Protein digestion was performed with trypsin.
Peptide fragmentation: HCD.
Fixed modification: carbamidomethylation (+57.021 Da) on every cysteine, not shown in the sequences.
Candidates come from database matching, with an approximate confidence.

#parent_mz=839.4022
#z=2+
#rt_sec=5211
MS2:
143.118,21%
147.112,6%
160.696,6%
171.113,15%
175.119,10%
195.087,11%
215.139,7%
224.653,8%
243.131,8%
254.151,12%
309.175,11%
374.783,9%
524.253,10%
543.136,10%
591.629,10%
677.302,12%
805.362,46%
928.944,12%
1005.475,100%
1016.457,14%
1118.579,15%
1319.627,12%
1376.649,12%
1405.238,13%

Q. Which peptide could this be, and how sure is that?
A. GIMGSNISIQYDSHR (very strong, 99%)

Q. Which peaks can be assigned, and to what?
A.
y1	175.119
y5	677.302
y6	805.362
y8	1005.475
y11	1319.627
y12	1376.649
b2	171.113
a2	143.118